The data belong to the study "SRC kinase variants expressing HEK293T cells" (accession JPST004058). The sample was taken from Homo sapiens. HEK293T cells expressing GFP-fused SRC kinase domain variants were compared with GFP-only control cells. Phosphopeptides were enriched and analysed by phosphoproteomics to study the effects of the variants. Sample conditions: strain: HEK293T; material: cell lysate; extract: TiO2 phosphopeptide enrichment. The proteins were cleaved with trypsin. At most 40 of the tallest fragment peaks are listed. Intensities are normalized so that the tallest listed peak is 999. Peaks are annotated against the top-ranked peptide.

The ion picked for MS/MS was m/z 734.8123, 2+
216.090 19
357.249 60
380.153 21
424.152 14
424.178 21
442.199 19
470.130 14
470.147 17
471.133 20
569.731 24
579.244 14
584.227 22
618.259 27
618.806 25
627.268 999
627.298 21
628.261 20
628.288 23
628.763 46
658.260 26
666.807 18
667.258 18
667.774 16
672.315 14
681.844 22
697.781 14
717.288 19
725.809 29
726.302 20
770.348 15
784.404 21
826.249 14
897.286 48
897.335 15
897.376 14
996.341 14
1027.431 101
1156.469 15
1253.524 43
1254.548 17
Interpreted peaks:
357.249 y3
784.404 y6
1027.431 y7
1156.469 y8
1253.524 y9
627.268 y9++
442.199 b4
569.731 y8-H2O++
618.259 y9-H2O++
424.178 b4-H2O
725.809 precursor-H2O++
726.302 precursor-NH3++
470.130 internal-PEY[Phospho]
826.249 internal-PEY[Phospho]IY[Phospho]
897.286 internal-PEY[Phospho]IY[Phospho]A
Possible peptides:
* TNPEY[Phospho]IY[Phospho]APLK (near certain, 99%)
Modifications: phosphorylation on Y5 and phosphorylation on Y7
Bonds covered: 5 of 10
Taxon: Homo sapiens
Residues the ladder does not order: T1-N2, I6-A8, P9-K11